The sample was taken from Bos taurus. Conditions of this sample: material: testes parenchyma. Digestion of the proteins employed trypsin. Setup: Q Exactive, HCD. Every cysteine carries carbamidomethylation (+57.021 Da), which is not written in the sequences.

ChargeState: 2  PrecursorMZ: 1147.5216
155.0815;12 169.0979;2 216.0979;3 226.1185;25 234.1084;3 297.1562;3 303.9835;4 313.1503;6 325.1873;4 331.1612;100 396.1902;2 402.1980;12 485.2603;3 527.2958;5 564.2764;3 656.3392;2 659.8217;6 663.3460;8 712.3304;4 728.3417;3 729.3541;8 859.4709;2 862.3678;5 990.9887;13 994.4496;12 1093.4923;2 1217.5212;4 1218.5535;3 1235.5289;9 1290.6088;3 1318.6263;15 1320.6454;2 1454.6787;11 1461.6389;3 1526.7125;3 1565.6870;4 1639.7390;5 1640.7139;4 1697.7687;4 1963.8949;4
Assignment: ALQSGSANPGSFTAWDSGSAAPGAS (0.60); else another sequence or form (0.40)
Fragment annotation:
155.08  int. PG
169.10  int. AP
216.10  y3-18
226.12  int. APG
234.11  y3
297.16  int. AAPG
313.15  y4-18
331.16  y4
402.20  y5
712.33  b8-17
729.35  b8
1565.69  y17
1963.89  b21